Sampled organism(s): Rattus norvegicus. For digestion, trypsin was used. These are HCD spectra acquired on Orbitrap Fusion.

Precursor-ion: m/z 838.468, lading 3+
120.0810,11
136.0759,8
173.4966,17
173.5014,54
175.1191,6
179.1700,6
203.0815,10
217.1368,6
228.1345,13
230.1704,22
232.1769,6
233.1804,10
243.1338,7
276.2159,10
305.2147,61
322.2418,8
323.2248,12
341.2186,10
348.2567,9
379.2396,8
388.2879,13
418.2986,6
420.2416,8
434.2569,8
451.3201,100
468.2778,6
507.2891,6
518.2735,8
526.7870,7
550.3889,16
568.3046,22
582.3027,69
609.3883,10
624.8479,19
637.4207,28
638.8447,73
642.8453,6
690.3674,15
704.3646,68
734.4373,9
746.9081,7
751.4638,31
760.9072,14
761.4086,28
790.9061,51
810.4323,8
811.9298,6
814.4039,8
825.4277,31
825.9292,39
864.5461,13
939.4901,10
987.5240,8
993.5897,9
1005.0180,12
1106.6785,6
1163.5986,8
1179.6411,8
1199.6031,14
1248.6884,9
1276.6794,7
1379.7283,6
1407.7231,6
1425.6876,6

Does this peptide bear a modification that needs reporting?
Yes. The peptide carries the following: a TMTpro tag on the N-terminus and a TMTpro tag on K16.

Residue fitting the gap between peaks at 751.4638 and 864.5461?
The gap comes to 113.0823. The residue that fits is leucine or isoleucine (L/I), residue mass 113.0841.

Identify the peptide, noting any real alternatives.
#1 [TMTpro]-ERETSQQLMIELNSVK[TMTpro] | 0.99

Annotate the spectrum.
| m/z | ion |
|---|---|
| 451.32 | y(1) |
| 550.39 | y(2) |
| 637.42 | y(3) |
| 751.46 | y(4) |
| 864.55 | y(5) |
| 993.59 | y(6) |
| 1106.68 | y(7) |
| 434.26 | b(1) |
| 518.27 | b(6)^2 |
| 1163.60 | b(7) |
| 582.30 | b(7)^2 |
| 1276.68 | b(8) |
| 638.84 | b(8)^2 |
| 1407.72 | b(9) |
| 704.36 | b(9)^2 |
| 760.91 | b(10)^2 |
| 825.43 | b(11)^2 |
| 734.44 | y(4)-17 |
| 1248.69 | a(8) |
| 1379.73 | a(9) |
| 228.13 | int. LN |
| 243.13 | int. IE |
| 305.21 | cleaved tag |
| 825.93 | b(11)^2 M+1 |

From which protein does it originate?
Early endosome antigen 1 (Eea1, A0A8I6AIN6), residues 1069 to 1084.